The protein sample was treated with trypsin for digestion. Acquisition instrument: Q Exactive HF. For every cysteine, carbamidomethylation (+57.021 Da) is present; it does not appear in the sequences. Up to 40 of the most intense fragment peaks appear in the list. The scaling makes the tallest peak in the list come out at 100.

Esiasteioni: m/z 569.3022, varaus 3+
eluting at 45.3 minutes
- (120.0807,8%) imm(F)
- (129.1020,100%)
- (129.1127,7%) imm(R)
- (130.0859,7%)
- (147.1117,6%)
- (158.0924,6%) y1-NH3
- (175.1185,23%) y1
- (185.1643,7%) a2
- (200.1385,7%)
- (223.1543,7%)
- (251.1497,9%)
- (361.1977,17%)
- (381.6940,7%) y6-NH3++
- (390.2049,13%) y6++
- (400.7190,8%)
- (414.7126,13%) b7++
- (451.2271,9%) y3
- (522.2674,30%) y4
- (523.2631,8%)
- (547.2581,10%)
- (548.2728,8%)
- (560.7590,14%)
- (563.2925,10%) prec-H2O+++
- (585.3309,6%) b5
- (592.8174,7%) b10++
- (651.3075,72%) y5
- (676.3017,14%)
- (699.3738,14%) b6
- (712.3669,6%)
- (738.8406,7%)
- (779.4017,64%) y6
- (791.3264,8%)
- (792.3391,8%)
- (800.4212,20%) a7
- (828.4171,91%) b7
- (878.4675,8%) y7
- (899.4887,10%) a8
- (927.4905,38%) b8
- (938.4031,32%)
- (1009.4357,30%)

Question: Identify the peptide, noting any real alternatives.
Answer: IVRSENEVKEAFER
Estimated confidence: 0.99